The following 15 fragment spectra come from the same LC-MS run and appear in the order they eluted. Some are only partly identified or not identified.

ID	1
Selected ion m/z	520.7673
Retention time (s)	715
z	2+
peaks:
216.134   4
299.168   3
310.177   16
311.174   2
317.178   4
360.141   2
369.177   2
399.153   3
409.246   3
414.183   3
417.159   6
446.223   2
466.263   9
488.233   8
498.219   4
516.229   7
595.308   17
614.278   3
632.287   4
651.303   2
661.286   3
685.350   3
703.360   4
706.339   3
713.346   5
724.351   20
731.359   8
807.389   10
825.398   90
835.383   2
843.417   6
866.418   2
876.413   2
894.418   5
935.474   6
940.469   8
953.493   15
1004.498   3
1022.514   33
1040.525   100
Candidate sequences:
1. SKTEEGVYK (99%)
Chemical formula: C45H73N11O17; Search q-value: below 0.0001; From protein: ABM family monooxygenase (CCNA_02216, A0A0H3CA45); Taxon: Caulobacter vibrioides
Annotated peaks:
prec: 1040.525
y7: 825.398
y6: 724.351
y5: 595.308
y2: 310.177
y8: 953.493
y7-18: 807.389
y4: 466.263
b7: 731.359
int(KTEE): 488.233
int(TEEG): 417.159
y8-18: 935.474
b7-18: 713.346
b8: 894.418
b3: 317.178
a7: 703.360
b2: 216.134
b6: 632.287
b6-18: 614.278
y6-18: 706.339
b3-18: 299.168
y3: 409.246
b4: 446.223
int(TEE): 360.141
b8-18: 876.413

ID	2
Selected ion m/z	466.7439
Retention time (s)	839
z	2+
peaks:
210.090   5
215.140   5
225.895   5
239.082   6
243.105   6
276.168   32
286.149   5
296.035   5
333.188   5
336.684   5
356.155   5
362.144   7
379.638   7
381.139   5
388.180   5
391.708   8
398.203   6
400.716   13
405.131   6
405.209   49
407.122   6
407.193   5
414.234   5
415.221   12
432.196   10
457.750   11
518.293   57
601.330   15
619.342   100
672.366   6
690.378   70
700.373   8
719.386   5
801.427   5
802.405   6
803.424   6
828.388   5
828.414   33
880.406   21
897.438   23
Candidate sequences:
1. NQATIETR (99%)
Chemical formula: C37H65N13O15; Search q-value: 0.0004; From protein: Parvulin-like PPIase (CCNA_01759, A0A0H3C8Y4); Taxon: Caulobacter vibrioides
Annotated peaks:
y5: 619.342
y6: 690.378
y4: 518.293
y3: 405.209
y2: 276.168
y5-18: 601.330
y7-18^2+: 400.716
int(ATIE): 415.221
b2: 243.105
y6-18: 672.366
int(TI): 215.140
y6-18^2+: 336.684
y3-17: 388.180
int(QATI): 414.234
a3: 286.149

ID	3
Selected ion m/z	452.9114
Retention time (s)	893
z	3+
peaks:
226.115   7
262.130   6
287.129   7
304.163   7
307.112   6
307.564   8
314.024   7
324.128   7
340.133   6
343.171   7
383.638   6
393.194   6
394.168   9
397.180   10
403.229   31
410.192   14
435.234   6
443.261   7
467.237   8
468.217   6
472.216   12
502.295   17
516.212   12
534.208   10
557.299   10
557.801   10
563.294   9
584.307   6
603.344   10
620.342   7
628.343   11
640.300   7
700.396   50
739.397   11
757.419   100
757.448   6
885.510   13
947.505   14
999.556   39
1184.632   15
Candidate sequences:
1. TAANNKGPTVVER (99%)
Chemical formula: C56H97N19O20; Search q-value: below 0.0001; From protein: Membrane alanine aminopeptidase (CCNA_01202, A0A0H3C5Y0); Taxon: Caulobacter vibrioides
Annotated peaks:
y7: 757.419
y6: 700.396
y9: 999.556
y3: 403.229
y4: 502.295
y11: 1184.632
y8: 885.510
b5: 472.216
y7-18: 739.397
y12^2+: 628.343
y10^2+ isotope: 557.801
y5: 603.344
y10^2+: 557.299
b3-18: 226.115
b7-17: 640.300
y8^2+: 443.261
y2: 304.163
y11-17^2+: 584.307

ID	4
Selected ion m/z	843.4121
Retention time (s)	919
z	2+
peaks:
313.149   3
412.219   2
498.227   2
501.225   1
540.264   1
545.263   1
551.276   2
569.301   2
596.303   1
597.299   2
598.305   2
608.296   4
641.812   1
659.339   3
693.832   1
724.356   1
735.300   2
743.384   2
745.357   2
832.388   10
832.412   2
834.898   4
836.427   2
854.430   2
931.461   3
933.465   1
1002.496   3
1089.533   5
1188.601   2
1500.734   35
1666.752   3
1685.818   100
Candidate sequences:
1. GQPSQVSAVSHGSSTTR (99%)
Chemical formula: C67H112N24O27; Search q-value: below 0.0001; From protein: Zinc metalloprotease (CCNA_02914, A0A0H3CAA6); Taxon: Caulobacter vibrioides
Annotated peaks:
prec: 1685.818
y15: 1500.734
y8: 832.388
y11: 1089.533
prec-17^2+: 834.898
y6: 608.296
int(QPS): 313.149
y9: 931.461
y10: 1002.496
y7: 745.357
int(PSQV): 412.219
b9-18: 836.427
y12: 1188.601
b6: 597.299
b9: 854.430
a6: 569.301
y5: 551.276
b5: 498.227
y14-17^2+: 693.832
y11^2+: 545.263

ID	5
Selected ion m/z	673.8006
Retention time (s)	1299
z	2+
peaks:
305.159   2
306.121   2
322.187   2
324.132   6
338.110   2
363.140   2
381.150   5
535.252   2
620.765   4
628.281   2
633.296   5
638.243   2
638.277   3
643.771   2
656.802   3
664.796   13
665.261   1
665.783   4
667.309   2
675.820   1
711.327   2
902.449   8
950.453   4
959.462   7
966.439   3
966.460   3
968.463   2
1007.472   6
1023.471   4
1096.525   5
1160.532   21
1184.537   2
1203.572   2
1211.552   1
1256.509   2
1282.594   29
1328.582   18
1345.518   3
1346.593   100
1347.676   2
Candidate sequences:
1. ADHGPSANGM[Oxidation]AFR (99%)
Chemical formula: C55H83N19O19S; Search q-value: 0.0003; From protein: 4-hydroxyphenylpyruvate dioxygenase (CCNA_02616, A0A0H3CB33); Taxon: Caulobacter vibrioides
Annotated peaks:
prec: 1346.593
y11: 1160.532
prec-18^2+: 664.796
y9-64: 902.449
b3: 324.132
b4: 381.150
y11-64: 1096.525
y10: 1023.471
y12^2+: 638.277
y9: 966.439
y6: 711.327
y2: 322.187
b4-18: 363.140
b3-18: 306.121
y2-17: 305.159
y12-64: 1211.552

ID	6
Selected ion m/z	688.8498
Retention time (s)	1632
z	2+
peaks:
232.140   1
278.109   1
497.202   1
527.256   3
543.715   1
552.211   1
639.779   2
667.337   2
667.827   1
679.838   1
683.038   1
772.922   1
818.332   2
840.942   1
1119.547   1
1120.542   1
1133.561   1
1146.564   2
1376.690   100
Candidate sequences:
1. RTPGDYIAAAEGR (90%)
Chemical formula: C58H93N19O20; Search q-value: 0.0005; From protein: Riboflavin biosynthesis protein RibD (CCNA_00929, A0A0H3C5Y7); Taxon: Caulobacter vibrioides
Annotated peaks:
prec: 1376.690
b5: 527.256
y2: 232.140
prec-18^2+: 679.838
y11: 1119.547

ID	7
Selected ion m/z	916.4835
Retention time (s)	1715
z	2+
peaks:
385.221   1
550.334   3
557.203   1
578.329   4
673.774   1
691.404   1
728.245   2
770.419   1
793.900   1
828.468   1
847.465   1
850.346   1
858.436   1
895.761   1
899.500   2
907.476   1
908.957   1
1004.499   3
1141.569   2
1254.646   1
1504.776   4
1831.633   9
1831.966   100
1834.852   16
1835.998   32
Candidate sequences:
1. VIDHLLHATETEAVQR (90%)
Chemical formula: C79H130N24O26; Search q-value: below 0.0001; From protein: GntR-family transcriptional regulator (CCNA_02904, A0A0H3CAZ4); Taxon: Caulobacter vibrioides
Annotated peaks:
prec: 1831.966
b5: 578.329
y13: 1504.776
a5: 550.334
y9: 1004.499
y10: 1141.569
b8: 899.500
y15-17^2+: 858.436
b6: 691.404
y11: 1254.646
b7: 828.468
prec-18^2+: 907.476
y3-17: 385.221

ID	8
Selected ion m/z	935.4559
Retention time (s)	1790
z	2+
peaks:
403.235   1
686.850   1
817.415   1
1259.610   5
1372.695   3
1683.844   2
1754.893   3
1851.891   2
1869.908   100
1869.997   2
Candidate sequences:
1. DAPVDLPHHAGELDVER (90%)
Chemical formula: C80H124N24O28; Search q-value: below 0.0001; From protein: Probable glycine dehydrogenase (decarboxylating) subunit 1 (gcvPA, B8H4V4); Taxon: Caulobacter vibrioides
Annotated peaks:
prec: 1869.908
y11: 1259.610
y16: 1754.893
y12: 1372.695
y15: 1683.844
y3: 403.235
y12^2+: 686.850
y7: 817.415

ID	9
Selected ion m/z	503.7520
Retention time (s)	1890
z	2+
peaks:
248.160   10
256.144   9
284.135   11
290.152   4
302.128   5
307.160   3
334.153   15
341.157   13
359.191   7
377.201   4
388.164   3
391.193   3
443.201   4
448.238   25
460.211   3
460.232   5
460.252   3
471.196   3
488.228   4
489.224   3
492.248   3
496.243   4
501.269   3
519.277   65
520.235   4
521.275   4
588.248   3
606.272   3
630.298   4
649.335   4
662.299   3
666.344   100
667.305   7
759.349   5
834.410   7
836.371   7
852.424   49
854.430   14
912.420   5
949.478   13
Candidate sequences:
1. GPWFAAETK (99%)
Chemical formula: C48H67N11O13; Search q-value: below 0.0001; From protein: peptidylprolyl isomerase (CCNA_01654, A0A0H3C747); Taxon: Caulobacter vibrioides
Annotated peaks:
y6: 666.344
y5: 519.277
y7: 852.424
y4: 448.238
int(WF): 334.153
y8: 949.478
b3: 341.157
y2: 248.160
y3-18: 359.191
y7-18: 834.410
a4: 460.232
b7: 759.349
b4: 488.228
y3: 377.201
b6: 630.298
y5-18: 501.269

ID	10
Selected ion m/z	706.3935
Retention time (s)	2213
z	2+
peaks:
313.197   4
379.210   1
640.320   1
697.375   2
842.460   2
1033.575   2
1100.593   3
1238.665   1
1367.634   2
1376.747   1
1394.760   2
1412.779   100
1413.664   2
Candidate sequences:
1. HAGIFNVVGQTLR (60%)
2. something unlisted (40%)
Annotated peaks:
y9: 1033.575
prec-18^2+: 697.375
b6: 640.320
b4: 379.210
Probable second peptide in the scan: GVRPTLMSPIWR/2 at m/z 706.89, with b3 313.197, b8 842.460, y9 1100.593, b11 1238.665

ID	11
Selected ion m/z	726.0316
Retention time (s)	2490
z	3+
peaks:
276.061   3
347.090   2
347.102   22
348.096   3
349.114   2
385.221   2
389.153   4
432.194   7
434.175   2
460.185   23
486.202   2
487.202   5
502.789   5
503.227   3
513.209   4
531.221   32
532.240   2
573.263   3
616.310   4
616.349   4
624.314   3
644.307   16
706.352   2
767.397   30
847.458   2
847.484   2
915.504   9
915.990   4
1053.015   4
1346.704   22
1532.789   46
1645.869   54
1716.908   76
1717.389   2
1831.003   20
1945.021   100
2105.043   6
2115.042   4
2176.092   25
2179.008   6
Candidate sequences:
1. AC[Carbamidomethyl]DLAIWDVERPAELVYR (99%)
Chemical formula: C97H150N26O29S; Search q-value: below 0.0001; From protein: Imidazolonepropionase (hutI, B8H2S2); Taxon: Caulobacter vibrioides
Annotated peaks:
y16: 1945.021
y14: 1716.908
y13: 1645.869
y12: 1532.789
b5: 531.221
prec: 2176.092
b4: 460.185
b3: 347.102
y11: 1346.704
b6: 644.307
y15^2+: 915.504
a4: 432.194
y17: 2105.043
y10^2+: 616.349
b5-18: 513.209
a6: 616.310
y17^2+: 1053.015
a5: 503.227
y7: 847.458
int(VER): 385.221

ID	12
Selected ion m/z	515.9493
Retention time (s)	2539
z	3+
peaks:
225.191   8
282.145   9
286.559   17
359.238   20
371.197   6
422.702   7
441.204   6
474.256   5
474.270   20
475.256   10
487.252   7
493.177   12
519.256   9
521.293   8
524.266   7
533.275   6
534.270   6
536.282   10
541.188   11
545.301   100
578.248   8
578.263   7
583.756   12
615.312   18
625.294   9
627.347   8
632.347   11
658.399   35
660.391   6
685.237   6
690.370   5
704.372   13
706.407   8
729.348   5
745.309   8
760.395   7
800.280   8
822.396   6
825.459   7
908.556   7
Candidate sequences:
1. LYQQVANAIADAIR (90%)
Chemical formula: C68H112N20O21; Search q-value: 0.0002; From protein: GntR-family transcriptional regulator (CCNA_01037, A0A0H3C702); Taxon: Caulobacter vibrioides
Annotated peaks:
y5: 545.301
y6: 658.399
y3: 359.238
y4: 474.270
b5-17: 615.312
b5: 632.347
int(YQQV): 519.256
y8-18: 825.459
int(AIAD): 371.197
b4: 533.275

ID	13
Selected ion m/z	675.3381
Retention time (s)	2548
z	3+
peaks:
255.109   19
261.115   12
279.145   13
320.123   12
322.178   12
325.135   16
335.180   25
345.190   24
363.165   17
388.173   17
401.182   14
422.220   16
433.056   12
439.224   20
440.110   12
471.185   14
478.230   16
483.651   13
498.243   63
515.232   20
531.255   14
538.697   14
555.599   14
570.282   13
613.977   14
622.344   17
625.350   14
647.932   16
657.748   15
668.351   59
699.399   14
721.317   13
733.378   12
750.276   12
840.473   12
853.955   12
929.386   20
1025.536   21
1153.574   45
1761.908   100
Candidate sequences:
1. DFGPAAQAIEWGIAVHEGR (90%)
Chemical formula: C91H134N26O27; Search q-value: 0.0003; From protein: PiuB-related membrane protein (CCNA_03616, A0A0H3CDU1); Taxon: Caulobacter vibrioides
Annotated peaks:
y17: 1761.908
y4: 498.243
y6: 668.351
y10: 1153.574
y13^2+: 733.378
b3: 320.123

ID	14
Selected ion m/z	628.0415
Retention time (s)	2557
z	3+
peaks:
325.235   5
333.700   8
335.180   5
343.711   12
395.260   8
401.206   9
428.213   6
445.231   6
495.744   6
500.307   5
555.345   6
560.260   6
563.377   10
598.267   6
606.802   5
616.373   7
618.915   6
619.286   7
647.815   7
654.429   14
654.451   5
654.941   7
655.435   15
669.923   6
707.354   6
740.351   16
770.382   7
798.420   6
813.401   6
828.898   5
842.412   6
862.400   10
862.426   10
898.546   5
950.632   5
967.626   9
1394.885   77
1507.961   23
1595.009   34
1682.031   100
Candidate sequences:
1. AESSLSAIRPAATILLLR (90%)
Chemical formula: C83H148N24O25; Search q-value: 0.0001; From protein: Hydrolase, nudix family (CCNA_02407, A0A0H3CAK3); Taxon: Caulobacter vibrioides
Annotated peaks:
y16: 1682.031
y13: 1394.885
y15: 1595.009
y14: 1507.961
y12^2+: 654.429
y9: 967.626
y11^2+: 618.915

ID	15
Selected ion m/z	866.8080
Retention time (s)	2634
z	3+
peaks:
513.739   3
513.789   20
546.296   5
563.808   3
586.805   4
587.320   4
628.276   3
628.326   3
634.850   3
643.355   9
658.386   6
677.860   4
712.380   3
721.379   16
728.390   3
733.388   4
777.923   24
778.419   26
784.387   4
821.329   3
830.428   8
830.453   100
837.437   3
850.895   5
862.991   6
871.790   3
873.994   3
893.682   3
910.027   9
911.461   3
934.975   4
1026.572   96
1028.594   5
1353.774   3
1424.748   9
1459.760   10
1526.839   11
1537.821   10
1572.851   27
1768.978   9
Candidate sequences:
1. TDVTKLPTTNTLSSLPVPPSLFNR (45%)
2. TDVTKLPTTNTISSLPVPPSLFNR (45%)
These differ only by I and L, which have the same mass.
Annotated peaks (best match):
y7: 830.453
y9: 1026.572
b15: 1572.851
b15-17^2+: 778.419
b15-18^2+: 777.923
y9^2+: 513.789
b14-18^2+: 721.379
b14: 1459.760
b12^2+: 643.355
b17: 1768.978
b6: 658.386
b13-18^2+: 677.860
b11^2+: 586.805
b12-17^2+: 634.850
int(PTTNTL): 628.326

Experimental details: Taxon: Caulobacter vibrioides NA1000. Sample conditions: strain: NA1000; material: whole cells. The protease here was trypsin. Note that the instrument was timsTOF Pro.